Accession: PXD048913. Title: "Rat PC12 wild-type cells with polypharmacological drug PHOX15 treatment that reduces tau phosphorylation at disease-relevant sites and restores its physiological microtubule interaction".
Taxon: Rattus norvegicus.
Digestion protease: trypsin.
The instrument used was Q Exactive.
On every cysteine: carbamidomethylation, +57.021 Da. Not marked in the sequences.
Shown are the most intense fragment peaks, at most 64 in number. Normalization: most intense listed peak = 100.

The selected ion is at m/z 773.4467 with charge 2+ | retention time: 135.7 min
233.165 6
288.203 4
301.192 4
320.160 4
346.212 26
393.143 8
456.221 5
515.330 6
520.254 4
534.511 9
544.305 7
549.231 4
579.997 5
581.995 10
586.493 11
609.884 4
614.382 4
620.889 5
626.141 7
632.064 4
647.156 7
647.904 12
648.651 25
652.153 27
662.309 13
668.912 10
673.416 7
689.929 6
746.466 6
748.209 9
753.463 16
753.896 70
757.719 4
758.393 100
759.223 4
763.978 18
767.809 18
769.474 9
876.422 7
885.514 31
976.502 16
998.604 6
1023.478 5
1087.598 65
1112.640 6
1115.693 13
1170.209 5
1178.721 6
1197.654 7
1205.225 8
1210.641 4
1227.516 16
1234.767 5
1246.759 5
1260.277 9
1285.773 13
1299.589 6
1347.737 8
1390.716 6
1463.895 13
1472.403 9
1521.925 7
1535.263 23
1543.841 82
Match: VVFIPLLMLCNVK
Probability: 90%
Modifications: only the fixed ones
Calculated mass: 1544.8823 Da
Mass error: -2.2 ppm
Cleavages seen: 3 of 12
Measured neutral mass: 1544.879 Da
Matched peaks:
  346.212 b3+
  520.254 y4+
  544.305 y9++
  1087.598 y9+